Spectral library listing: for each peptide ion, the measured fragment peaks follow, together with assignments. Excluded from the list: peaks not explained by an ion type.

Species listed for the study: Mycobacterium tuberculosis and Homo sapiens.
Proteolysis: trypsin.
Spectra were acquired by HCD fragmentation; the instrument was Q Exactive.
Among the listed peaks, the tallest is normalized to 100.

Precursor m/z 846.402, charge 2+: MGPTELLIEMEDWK
104.053;23 [imm. M]
127.086;18 [internal GP-CO]
129.101;23 [y1-H2O]
130.086;15 [y1-NH3]
147.112;30 [y1]
155.081;16 [internal GP]
159.091;35 [imm. W]
171.112;38 [internal PT-CO]
181.096;35 [internal PT-H2O]
199.107;27 [internal PT]
199.180;13 [internal LL-CO]
215.138;10 [internal EL-CO]
227.174;18 [internal LL]
231.097;10 [internal TE]
238.117;41 [internal GPT-H2O]
243.079;8 [internal EM-H2O]
243.132;25 [internal EL]
245.075;13 [internal ED]
256.128;16 [internal GPT]
261.088;10 [internal EM]
286.121;15 [b3]
302.112;9 [internal DW]
310.138;22 [internal PTE-H2O]
316.164;10 [y2-NH3]
326.169;9 [internal TEL-H2O]
328.148;40 [internal PTE]
333.190;100 [y2]
344.180;12 [internal TEL]
356.217;23 [internal ELL]
369.158;15 [b4-H2O]
376.115;18 [internal MED]
385.171;14 [internal GPTE]
441.233;29 [internal PTEL]
448.217;35 [y3]
498.197;13 [b5-H2O]
505.156;14 [internal EMED]
554.313;13 [internal PTELL]
577.259;26 [y4]
611.281;10 [b6-H2O]
629.291;13 [b6]
708.299;41 [y5]
742.372;10 [b7]
819.328;12 [y6-H2O]
837.340;60 [y6]
950.425;74 [y7]
1063.507;67 [y8]
1176.592;40 [y9]
1305.631;19 [y10]
1406.675;11 [y11]
Est. probability: 99%